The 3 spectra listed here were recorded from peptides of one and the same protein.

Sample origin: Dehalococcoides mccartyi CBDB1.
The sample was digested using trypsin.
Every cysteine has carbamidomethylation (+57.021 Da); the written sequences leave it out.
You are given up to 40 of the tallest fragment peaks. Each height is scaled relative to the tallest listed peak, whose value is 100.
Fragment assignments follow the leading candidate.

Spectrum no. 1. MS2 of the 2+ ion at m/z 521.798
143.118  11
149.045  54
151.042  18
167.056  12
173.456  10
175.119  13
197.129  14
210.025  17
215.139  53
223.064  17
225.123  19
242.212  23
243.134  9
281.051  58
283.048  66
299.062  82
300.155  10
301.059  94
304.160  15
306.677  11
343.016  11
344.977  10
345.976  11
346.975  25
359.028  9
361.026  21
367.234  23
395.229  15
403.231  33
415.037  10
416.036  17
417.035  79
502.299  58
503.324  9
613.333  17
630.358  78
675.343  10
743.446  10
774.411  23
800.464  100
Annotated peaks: y1 (175.119); a2 (215.139); b2-H2O (225.123); b2 (243.134); b3 (300.155); y2 (304.160); y5-H2O 2+ (306.677); b4-H2O (395.229); y3 (403.231); y4 (502.299); y5-NH3 (613.333); y5 (630.358); y6 (743.446); y7 (800.464)
Suggested sequence: ELGLQVVER
Match confidence: 99%
Alternatives: none in contention

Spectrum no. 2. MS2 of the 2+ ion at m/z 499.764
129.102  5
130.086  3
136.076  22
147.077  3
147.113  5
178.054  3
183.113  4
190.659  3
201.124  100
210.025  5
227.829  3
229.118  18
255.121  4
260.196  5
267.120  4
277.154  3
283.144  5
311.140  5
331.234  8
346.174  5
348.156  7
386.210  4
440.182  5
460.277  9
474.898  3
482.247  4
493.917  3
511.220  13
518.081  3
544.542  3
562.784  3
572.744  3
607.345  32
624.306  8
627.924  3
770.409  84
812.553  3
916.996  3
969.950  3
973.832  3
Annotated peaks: y1-H2O (129.102); y1-NH3 (130.086); Imm-Y (136.076); y1 (147.113); a2 (201.124); b2 (229.118); y2 (260.196); int LY (277.154); int YF-CO (283.144); int YF (311.140); y3 (331.234); int FEA (348.156); int YFE (440.182); y4 (460.277); int YFEA (511.220); y5 (607.345); y6 (770.409)
Suggested sequence: DLYFEAIK
Match confidence: 99%
Alternatives: none in contention

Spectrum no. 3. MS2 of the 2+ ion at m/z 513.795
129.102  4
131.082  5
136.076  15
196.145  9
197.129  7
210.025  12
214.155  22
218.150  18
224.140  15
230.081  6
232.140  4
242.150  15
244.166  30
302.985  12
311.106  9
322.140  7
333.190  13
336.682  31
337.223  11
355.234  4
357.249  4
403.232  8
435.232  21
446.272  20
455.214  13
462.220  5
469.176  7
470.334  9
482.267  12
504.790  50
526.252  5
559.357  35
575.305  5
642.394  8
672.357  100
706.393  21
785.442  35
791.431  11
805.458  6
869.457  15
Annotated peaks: y1-H2O (129.102); a2 (214.155); y2 (218.150); b2-H2O (224.140); b2 (242.150); y6 2+ (336.682); b3-H2O (337.223); b3 (355.234); int PLED (455.214); y4 (462.220); p-H2O 2+ (504.790); int PLEDA (526.252); y5 (575.305); y6 (672.357); y7 (785.442); b7-H2O (791.431)
Suggested sequence: QIIPLEDAK
Match confidence: 99%
Alternatives: none in contention
Probably mixed in: SAYM[Oxidation]LITGR (2+), giving y2 (232.140); b3 (322.140); y3 (333.190); y4 (446.272); b4 (469.176); y5 (559.357); y6 (706.393); y7 (869.457)

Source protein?
Branched-chain-amino-acid aminotransferase (ilvE, A0A916NU17).

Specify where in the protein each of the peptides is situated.
QIIPLEDAK (11-19), ELGLQVVER (228-236), DLYFEAIK (283-290).

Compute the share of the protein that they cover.
26 out of 306 residues (8%).